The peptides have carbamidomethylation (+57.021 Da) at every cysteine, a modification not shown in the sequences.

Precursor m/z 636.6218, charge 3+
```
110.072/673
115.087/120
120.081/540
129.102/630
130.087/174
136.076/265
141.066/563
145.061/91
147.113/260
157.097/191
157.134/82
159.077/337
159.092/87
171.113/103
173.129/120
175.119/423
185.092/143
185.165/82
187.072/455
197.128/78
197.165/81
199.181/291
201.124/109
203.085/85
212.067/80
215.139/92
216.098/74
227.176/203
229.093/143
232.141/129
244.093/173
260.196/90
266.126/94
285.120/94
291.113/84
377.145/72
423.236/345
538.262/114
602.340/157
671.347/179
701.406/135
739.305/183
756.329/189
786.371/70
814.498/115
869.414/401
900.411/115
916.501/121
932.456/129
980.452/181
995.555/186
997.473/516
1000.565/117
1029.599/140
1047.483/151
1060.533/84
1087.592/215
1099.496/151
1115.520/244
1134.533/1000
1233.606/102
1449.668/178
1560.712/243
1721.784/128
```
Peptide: ADGSQDTVHQLW[Dioxidation]DFTR (confidence 90%)
Mass error: -0.5 ppm
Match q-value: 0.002
Precursor neutral mass: 1906.844 Da
Order not fixed by the main ion series: A1-D2, S4-Q5, D6-T7, F14-T15
Interpreted peaks:
m/z 175.119: y1
m/z 423.236: y3
m/z 538.262: y4
m/z 756.329: y5
m/z 869.414: y6
m/z 997.473: y7
m/z 1134.533: y8
m/z 1233.606: y9
m/z 1449.668: y11
m/z 1721.784: y14
m/z 187.072: b2
m/z 244.093: b3
m/z 739.305: y5-NH3
m/z 980.452: y7-NH3
m/z 1560.712: y12-NH3
m/z 159.077: a2
m/z 216.098: a3
m/z 145.061: int(GS)
m/z 173.129: int(TV-CO)
m/z 201.124: int(TV)
m/z 266.126: int(HQ)
m/z 110.072: H immonium
m/z 120.081: F immonium
m/z 159.092: W immonium

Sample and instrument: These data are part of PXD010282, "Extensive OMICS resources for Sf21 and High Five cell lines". Species listed for the study: Spodoptera frugiperda and Trichoplusia ni. The sample: strain: Sf21; material: cells; extract: tryptic peptides, high pH reversed-phase prefractionated; method: MaxQuant Andromeda peak list, HCD FTMS. The protein sample was treated with trypsin for digestion. Charge deconvolution was applied to those fragments whose charge was readable.